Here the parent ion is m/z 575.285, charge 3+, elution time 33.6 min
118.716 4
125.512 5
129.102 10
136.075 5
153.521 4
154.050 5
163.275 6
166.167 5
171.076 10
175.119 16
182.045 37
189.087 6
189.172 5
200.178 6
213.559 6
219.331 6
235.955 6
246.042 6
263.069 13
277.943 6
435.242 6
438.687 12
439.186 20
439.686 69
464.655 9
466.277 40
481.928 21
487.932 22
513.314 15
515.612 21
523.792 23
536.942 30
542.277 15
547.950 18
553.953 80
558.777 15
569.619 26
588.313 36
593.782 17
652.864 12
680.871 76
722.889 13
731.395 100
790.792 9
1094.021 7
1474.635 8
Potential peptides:
* DM(+15.99)TGKEDVYRGPAIR | very high
Formula: C72H118N22O25S | Monoisotopic mass: 1722.8359 Da | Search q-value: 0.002 | Organism: Homo sapiens | Residues the ladder does not order: G4-K5, V8-R10, G11-I14
What each peak is: 136.075 imm Y | 175.119 y1 | 263.069 b2 | 466.277 y8²⁺ | 487.932 y13³⁺ | 513.314 y5 | 523.792 y9²⁺ | 536.942 y14³⁺ | 553.953 precursor-CH4SO³⁺ | 588.313 y10²⁺ | 680.871 y12²⁺ | 731.395 y13²⁺

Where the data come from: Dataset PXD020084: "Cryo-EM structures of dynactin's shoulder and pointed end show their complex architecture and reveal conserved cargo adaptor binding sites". The sample comes from Homo sapiens. Digestion of the proteins employed trypsin. The mass spectrometer was Orbitrap Fusion Lumos.